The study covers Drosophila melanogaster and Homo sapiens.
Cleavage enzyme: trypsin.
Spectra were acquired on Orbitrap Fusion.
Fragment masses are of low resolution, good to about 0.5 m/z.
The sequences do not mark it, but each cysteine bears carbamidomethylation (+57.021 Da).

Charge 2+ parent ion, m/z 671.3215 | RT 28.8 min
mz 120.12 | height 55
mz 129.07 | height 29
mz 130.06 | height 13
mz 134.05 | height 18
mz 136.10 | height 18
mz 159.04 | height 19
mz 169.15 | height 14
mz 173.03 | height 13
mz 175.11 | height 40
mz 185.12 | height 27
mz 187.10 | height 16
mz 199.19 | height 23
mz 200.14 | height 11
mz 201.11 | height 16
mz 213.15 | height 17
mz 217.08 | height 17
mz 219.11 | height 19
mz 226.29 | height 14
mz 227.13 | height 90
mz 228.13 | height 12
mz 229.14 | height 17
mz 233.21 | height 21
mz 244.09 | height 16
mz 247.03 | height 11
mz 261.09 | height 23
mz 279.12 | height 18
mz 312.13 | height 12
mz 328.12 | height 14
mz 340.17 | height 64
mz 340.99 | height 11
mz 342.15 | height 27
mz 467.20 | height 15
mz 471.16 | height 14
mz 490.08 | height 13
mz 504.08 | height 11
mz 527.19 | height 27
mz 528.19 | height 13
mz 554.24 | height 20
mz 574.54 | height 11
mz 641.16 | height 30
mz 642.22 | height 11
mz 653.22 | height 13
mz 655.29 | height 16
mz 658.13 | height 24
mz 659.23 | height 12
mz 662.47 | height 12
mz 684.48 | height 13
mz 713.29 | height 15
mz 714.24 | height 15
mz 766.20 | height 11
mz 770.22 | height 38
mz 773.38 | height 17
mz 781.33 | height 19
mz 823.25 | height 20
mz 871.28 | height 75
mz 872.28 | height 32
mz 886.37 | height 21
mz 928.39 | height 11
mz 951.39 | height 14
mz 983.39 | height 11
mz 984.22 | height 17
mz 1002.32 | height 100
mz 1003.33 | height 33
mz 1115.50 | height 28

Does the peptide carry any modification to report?
The answer is yes: acetylation on the N-terminus.

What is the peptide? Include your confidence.
[Acetyl]-AIIMTESSYER (very high, 99%)

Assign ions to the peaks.
136.10 -> imm. Y, 175.11 -> y1, 199.19 -> a2, 227.13 -> b2, 312.13 -> a3 or y5-H2O^2+, 340.17 -> b3, 467.20 -> y3, 471.16 -> b4, 554.24 -> y4, 641.16 -> y5, 642.22 -> y5 13C, 662.47 -> precursor-H2O^2+, 770.22 -> y6, 871.28 -> y7, 872.28 -> y7 13C, 1002.32 -> y8, 1003.33 -> y8 13C, 1115.50 -> y9